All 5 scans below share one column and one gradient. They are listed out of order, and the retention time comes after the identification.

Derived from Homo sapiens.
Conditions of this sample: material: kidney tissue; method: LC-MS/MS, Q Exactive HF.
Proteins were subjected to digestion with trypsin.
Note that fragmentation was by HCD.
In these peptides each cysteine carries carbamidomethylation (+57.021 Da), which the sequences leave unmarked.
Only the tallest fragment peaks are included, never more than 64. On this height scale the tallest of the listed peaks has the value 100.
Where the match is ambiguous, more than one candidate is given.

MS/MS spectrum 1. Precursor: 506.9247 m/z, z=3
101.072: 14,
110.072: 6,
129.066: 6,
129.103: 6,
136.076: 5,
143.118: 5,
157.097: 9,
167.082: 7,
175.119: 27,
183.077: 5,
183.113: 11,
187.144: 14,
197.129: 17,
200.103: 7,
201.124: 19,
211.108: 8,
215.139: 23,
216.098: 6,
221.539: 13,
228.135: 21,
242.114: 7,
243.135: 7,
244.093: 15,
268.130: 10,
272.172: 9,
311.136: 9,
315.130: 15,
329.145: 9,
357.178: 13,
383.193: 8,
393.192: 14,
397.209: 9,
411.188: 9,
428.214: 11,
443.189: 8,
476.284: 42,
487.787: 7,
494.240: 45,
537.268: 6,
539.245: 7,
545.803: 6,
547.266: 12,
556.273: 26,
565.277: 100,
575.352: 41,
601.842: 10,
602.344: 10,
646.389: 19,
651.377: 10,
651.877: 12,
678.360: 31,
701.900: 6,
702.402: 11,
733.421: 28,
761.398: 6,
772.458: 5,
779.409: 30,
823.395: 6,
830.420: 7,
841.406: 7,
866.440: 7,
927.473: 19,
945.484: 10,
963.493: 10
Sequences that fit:
#1 LNEAQPSTIATSMR [0.99]
Peak identities: imm Q = 101.072, y1 = 175.119, internal TI-CO = 187.144, internal TI-H2O = 197.129, internal AQ = 200.103, b2-NH3 = 211.108, internal TI = 215.139, internal NE-CO = 216.098, b2 = 228.135, internal NE = 244.093, internal EAQ-H2O = 311.136, internal NEA = 315.130, internal EAQ = 329.145, b3 = 357.178, y3 = 393.192, b4-NH3 = 411.188, b4 = 428.214, internal NEAQ = 443.189, y4 = 494.240, b5-NH3 = 539.245, y5-H2O = 547.266, b5 = 556.273, y5 = 565.277, y6 = 678.360, y7-H2O = 761.398, y7 = 779.409, b8-H2O = 823.395, b8 = 841.406, y8 = 866.440, y9-H2O = 945.484, y9 = 963.493
RT: 43.2 min

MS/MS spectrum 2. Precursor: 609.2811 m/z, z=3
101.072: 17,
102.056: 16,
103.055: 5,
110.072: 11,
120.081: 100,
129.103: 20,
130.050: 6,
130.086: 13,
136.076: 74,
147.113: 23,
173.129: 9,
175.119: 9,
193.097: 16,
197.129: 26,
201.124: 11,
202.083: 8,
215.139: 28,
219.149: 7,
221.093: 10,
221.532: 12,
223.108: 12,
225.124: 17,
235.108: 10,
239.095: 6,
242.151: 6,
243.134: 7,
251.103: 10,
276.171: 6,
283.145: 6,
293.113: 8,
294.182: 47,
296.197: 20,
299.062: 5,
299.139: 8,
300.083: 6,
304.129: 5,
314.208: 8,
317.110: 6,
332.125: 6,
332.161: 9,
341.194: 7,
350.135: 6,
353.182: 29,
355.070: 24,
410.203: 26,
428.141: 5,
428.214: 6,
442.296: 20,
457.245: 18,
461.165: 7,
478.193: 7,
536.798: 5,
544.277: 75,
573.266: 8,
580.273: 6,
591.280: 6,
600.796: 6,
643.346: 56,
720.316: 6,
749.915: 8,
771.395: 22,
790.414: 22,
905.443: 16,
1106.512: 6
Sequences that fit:
#1 ELQGYESNDFVSYFK [0.99]
Peak identities: imm Q = 101.072, a1 = 102.056, imm F = 120.081, y1-H2O = 129.103, y1-NH3 = 130.086, imm Y = 136.076, y1 = 147.113, internal GY-CO = 193.097, internal SN = 202.083, a2 = 215.139, internal GY = 221.093, internal SY-CO = 223.108, b2-H2O = 225.124, internal LQ = 242.151, b2 = 243.134, internal SY = 251.103, y2-H2O = 276.171, internal YE = 293.113, y2 = 294.182, internal SND = 317.110, internal GYE-H2O = 332.125, internal GYE = 350.135, b3-H2O = 353.182, b4-H2O = 410.203, b4 = 428.214, y3 = 457.245, internal QGYE = 478.193, y4 = 544.277, b5-H2O = 573.266, b5 = 591.280, y5 = 643.346, b6 = 720.316, y6 = 790.414, y7 = 905.443, y9 = 1106.512
RT: 78.8 min

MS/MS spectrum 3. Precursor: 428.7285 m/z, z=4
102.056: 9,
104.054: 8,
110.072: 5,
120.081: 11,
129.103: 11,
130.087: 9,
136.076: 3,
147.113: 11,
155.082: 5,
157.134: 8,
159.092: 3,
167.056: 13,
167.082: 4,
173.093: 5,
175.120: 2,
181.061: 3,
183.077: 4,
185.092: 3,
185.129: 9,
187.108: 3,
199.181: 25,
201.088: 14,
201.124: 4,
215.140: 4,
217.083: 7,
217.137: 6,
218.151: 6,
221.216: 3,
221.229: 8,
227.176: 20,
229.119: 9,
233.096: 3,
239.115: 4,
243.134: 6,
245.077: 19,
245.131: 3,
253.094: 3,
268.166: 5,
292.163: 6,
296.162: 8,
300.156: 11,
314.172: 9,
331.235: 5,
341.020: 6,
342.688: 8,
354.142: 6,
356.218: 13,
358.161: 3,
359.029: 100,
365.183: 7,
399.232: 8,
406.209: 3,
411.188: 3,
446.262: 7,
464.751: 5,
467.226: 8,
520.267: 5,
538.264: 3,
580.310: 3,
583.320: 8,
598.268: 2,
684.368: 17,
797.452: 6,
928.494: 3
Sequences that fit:
#1 LLEALDEMLTHDIAK [0.99]
Peak identities: imm E = 102.056, imm M = 104.054, imm H = 110.072, y1-H2O = 129.103, y1-NH3 = 130.087, y1 = 147.113, a2 = 199.181, y2-NH3 = 201.124, y2 = 218.151, b2 = 227.176, y5++ = 292.163, internal LEA-H2O = 296.162, internal ALD = 300.156, internal LEA = 314.172, y3 = 331.235, y6++ = 342.688, internal THD = 354.142, b3 = 356.218, internal LDE = 358.161, y7++ = 399.232, y4 = 446.262, y8++ = 464.751, internal LTHD = 467.226, y9-H2O++ = 520.267, y5 = 583.320, y6 = 684.368, y7 = 797.452, y8 = 928.494
RT: 94.6 min

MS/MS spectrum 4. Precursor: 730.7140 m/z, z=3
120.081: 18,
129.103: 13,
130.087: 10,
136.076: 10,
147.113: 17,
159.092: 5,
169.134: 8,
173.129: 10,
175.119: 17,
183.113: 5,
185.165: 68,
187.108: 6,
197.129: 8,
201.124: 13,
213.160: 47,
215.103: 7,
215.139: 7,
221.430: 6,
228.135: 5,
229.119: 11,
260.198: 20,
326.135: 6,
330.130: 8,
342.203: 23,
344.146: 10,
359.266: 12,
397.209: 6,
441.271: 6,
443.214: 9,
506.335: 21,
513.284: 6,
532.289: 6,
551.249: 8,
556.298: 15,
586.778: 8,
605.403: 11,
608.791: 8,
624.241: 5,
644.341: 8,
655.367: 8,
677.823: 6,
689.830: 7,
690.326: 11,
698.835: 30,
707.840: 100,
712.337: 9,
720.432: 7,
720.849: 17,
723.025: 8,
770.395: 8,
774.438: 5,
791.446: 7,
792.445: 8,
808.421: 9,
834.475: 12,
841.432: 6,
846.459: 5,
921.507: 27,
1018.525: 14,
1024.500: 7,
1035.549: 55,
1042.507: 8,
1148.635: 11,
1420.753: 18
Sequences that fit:
#1 IVEVDVDANSLNSNDVFVLK [0.99]
Peak identities: imm F = 120.081, y1-H2O = 129.103, y1-NH3 = 130.087, y1 = 147.113, internal SL-CO = 173.129, internal SL-H2O = 183.113, a2 = 185.165, internal VD-CO = 187.108, internal SL = 201.124, b2 = 213.160, internal VD = 215.103, internal LN = 228.135, internal VE = 229.119, y2 = 260.198, internal EVD-H2O = 326.135, internal DVD = 330.130, b3 = 342.203, internal EVD = 344.146, y3 = 359.266, b4 = 441.271, internal VEVD = 443.214, y4 = 506.335, b5 = 556.298, y5 = 605.403, b6 = 655.367, y6 = 720.432, b7 = 770.395, y7 = 834.475, b8 = 841.432, y8 = 921.507, y9-NH3 = 1018.525, b10-H2O = 1024.500, y9 = 1035.549, b10 = 1042.507, y10 = 1148.635, y13 = 1420.753
RT: 83.8 min

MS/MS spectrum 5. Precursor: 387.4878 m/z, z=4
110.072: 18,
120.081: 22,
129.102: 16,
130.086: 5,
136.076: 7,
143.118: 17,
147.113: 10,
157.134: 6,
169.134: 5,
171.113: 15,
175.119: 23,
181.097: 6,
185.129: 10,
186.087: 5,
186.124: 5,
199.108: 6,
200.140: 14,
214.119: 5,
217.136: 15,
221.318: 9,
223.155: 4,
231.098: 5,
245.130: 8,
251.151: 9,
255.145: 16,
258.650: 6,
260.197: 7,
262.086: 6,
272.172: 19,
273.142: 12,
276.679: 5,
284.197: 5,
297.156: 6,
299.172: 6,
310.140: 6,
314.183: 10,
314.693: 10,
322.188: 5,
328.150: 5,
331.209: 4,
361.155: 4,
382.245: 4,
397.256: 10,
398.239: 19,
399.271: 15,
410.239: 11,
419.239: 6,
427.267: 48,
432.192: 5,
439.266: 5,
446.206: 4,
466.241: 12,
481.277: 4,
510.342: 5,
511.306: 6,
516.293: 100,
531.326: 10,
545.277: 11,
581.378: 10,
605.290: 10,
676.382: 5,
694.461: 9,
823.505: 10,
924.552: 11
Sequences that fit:
#1 KGQIVPTELALHLK [0.99]
Peak identities: imm H = 110.072, y1-H2O = 129.102, y1-NH3 = 130.086, y1 = 147.113, b2 = 186.124, y2 = 260.197, b3-NH3 = 297.156, internal GQI = 299.172, internal PTE-H2O = 310.140, b3 = 314.183, internal ALH = 322.188, internal PTE = 328.150, y3 = 397.256, internal GQIV = 398.239, a4 = 399.271, b4-NH3 = 410.239, b4 = 427.267, y4 = 510.342, y9++ = 511.306, y5 = 581.378, y6 = 694.461, y7 = 823.505, y8 = 924.552
RT: 57.8 min